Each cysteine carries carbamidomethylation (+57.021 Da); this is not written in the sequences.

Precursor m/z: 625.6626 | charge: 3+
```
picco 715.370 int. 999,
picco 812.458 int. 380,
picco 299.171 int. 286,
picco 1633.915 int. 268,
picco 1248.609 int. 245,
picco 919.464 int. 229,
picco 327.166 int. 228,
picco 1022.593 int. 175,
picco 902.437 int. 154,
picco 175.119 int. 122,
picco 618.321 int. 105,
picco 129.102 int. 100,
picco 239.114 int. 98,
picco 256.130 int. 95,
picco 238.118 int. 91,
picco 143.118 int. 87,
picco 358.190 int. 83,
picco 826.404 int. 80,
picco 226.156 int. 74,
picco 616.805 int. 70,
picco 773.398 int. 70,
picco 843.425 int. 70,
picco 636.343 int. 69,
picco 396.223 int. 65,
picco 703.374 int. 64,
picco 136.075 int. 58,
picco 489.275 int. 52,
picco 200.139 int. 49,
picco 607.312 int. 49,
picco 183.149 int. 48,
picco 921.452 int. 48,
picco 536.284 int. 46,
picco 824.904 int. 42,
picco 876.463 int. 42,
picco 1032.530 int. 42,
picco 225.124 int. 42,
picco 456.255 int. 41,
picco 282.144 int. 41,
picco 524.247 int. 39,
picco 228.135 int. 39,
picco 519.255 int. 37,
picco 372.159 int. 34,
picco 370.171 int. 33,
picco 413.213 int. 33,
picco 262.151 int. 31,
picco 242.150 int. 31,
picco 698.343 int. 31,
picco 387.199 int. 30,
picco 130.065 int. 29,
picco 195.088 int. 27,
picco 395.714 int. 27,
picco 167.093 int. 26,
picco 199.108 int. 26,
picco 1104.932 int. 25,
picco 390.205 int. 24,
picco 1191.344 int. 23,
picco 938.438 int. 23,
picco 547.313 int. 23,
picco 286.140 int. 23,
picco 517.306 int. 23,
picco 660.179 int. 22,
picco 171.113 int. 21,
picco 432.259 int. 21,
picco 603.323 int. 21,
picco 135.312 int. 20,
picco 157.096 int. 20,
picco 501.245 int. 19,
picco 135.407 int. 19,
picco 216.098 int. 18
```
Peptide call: LRADYK[Carbamyl]ELQPEVQSR [0.90]
Modifications: carbamylation on K6 | Molecular formula: C80H131N25O27 | Precursor mass error: +0.7 ppm | Explained intensity: 40% | Source protein: Enoyl-[acyl-carrier-protein] reductase [NADH] (fabV, Q9HZP8) | Position in protein: 329-343 | Protein's organism: Pseudomonas aeruginosa | Order not shown by the fragments: L1-D4, Y5-K6
Explained peaks:
715.370  y6
919.464  b7
902.437  b7-NH3
175.119  y1
618.321  y5
358.190  y6^2
826.404  y7-NH3
773.398  b6-NH3
843.425  y7
136.075  imm Y
489.275  y4
1032.530  b8
456.255  b4
413.213  y7-H2O^2
262.151  y2
698.343  y6-NH3
387.199  b6-NH3^2
395.714  b6^2
390.205  y3

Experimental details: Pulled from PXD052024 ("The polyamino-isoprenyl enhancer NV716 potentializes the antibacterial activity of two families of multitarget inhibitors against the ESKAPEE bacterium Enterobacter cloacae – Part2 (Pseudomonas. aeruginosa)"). The biological source of the sample is Pseudomonas aeruginosa BWHPSA046. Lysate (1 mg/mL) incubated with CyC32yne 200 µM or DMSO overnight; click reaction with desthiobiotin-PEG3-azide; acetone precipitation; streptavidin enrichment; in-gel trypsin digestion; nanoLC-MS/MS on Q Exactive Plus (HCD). The digesting enzyme was trypsin. Run on Q Exactive Plus. The peak lists were processed by MaxQuant, which moves fragments of known charge to their 1+ m/z.